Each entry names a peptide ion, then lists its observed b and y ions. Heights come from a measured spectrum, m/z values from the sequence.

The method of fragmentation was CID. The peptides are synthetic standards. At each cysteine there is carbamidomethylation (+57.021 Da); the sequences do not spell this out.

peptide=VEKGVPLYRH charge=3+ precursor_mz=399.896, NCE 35
156.077 290 y1+
156.593 50 y2++
229.118 210 b2+
238.124 90 y3++
257.155 50 b5++
294.666 10 y4++
305.682 160 b6++
312.178 120 y2+
343.193 999 y5++
357.213 40 b3+
362.224 90 b7++
414.235 60 b4+
421.238 150 y7++
443.755 30 b8++
475.241 999 y3+
485.285 839 y8++
513.303 340 b5+
521.806 270 b9++
549.806 270 y9++
588.325 180 y4+
610.356 50 b6+
685.378 220 y5+
723.440 40 b7+
841.468 30 y7+

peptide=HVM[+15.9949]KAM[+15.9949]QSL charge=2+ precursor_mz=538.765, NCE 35
219.134 50 y2+
237.135 779 b2+
347.193 170 y3+
365.672 110 b6++
384.170 60 b3+
420.701 260 y7++
429.702 200 b7++
470.236 190 y8++
473.218 500 b8++
494.228 100 y4+
512.265 130 b4+
565.265 150 y5+
583.302 50 b5+
693.360 120 y6+
730.337 180 b6+
840.395 999 y7+
858.396 30 b7+
939.464 250 y8+

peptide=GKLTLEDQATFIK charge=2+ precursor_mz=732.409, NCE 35
260.197 120 y2+
299.208 150 b3+
321.695 20 b6++
354.208 10 y6++
379.208 10 b7++
400.255 250 b4+
407.265 160 y3+
411.721 50 y7++
443.237 80 b8++
476.243 30 y8++
478.756 80 b9++
508.313 200 y4+
513.340 240 b5+
529.280 40 b10++
532.785 60 y9++
579.350 150 y5+
583.309 90 y10++
602.814 110 b11++
639.851 180 y11++
642.382 210 b6+
659.356 100 b12++
703.898 420 y12++
707.409 360 y6+
757.409 330 b7+
822.436 490 y7+
885.468 60 b8+
951.478 999 y8+
956.505 150 b9+
1057.552 150 b10+
1064.562 579 y9+
1165.610 819 y10+
1204.621 230 b11+
1278.694 519 y11+
1317.705 280 b12+

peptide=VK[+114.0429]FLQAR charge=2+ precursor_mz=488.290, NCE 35
175.119 30 y1+
246.156 80 y2+
342.214 140 b2+
374.215 130 y3+
438.756 270 y6++
602.366 50 b4+
634.367 999 y5+
730.425 30 b5+
801.462 20 b6+
876.505 20 y6+

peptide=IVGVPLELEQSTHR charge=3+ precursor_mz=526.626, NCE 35
213.160 50 b2+
369.250 10 b4+
605.315 140 y10++
683.360 999 y12++
732.894 70 y13++

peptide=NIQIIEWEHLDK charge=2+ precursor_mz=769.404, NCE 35
228.134 40 b2+
262.140 50 y2+
356.193 360 b3+
375.224 70 y3+
469.277 290 b4+
512.283 250 y4+
535.269 30 y8++
582.361 120 b5+
591.811 10 y9++
641.325 160 y5+
655.841 549 y10++
696.351 20 b11++
711.404 90 b6+
712.383 160 y11++
827.405 430 y6+
897.483 70 b7+
956.447 669 y7+
1026.526 70 b8+
1069.531 999 y8+
1163.584 90 b9+
1182.615 549 y9+
1276.668 120 b10+
1310.674 320 y10+
1391.695 110 b11+

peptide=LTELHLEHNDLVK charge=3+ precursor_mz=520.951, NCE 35
215.139 50 b2+
359.265 30 y3+
363.201 30 y6++
418.729 10 b7++
484.264 50 y8++
487.259 100 b8++
544.280 30 b9++
552.793 70 y9++
588.335 20 y5+
594.325 20 b5+
601.794 60 b10++
609.336 110 y10++
658.336 40 b11++
673.857 999 y11++
707.409 40 b6+
724.381 410 y12++
725.394 360 y6+
854.437 20 y7+
967.521 10 y8+

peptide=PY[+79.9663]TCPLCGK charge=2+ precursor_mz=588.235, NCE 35
204.134 180 y2+
341.090 519 b2+
364.165 579 y3+
442.137 200 b3+
477.249 50 y4+
539.708 10 y8++
574.302 999 y5+
602.168 519 b4+
699.221 50 b5+
734.332 260 y6+
812.305 320 b6+
835.380 869 y7+
972.336 220 b7+
1029.357 90 b8+
1078.410 210 y8+

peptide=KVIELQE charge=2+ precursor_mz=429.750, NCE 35
148.060 283 y1+
228.171 94 b2+
276.119 245 y2+
341.255 490 b3+
356.224 170 b6++
389.203 207 y3+
470.297 283 b4+
518.246 377 y4+
583.381 415 b5+
631.330 151 y5+
711.440 999 b6+
730.398 57 y6+

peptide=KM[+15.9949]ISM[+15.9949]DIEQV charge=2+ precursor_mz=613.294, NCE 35
246.145 100 y2+
276.138 20 b2+
375.187 60 y3+
389.222 120 b3+
426.204 50 b7++
476.254 50 b4+
488.271 20 y4+
490.725 250 b8++
554.754 999 b9++
603.298 50 y5+
623.289 40 b5+
738.316 50 b6+
750.334 20 y6+
837.366 80 y7+
851.400 460 b7+
950.450 30 y8+
980.443 370 b8+
1108.501 30 b9+

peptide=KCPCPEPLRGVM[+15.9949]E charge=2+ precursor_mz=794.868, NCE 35
289.133 160 b2+
295.096 40 y2+
386.659 30 b6++
451.186 10 y4+
522.263 40 y9++
546.216 40 b4+
569.778 20 b9++
598.289 30 b10++
602.278 160 y10++
607.287 40 y5+
643.269 10 b5+
647.823 100 b11++
650.805 330 y11++
721.341 190 b12++
730.820 739 y12++
772.312 110 b6+
817.424 270 y7+
946.466 40 y8+
982.448 20 b8+
1043.519 699 y9+
1138.550 40 b9+
1203.550 70 y10+
1294.640 30 b11+
1300.602 999 y11+
1460.633 50 y12+

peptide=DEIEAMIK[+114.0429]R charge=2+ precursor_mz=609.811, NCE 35
175.119 40 y1+
245.077 420 b2+
358.161 290 b3+
366.713 20 y5++
417.257 559 y2+
431.234 30 y6++
487.203 200 b4+
487.776 699 y7++
522.755 10 b8++
530.341 649 y3+
552.297 60 y8++
558.241 270 b5+
661.381 729 y4+
689.281 250 b6+
732.419 999 y5+
802.365 190 b7+
861.461 929 y6+
974.545 140 y7+
1044.503 100 b8+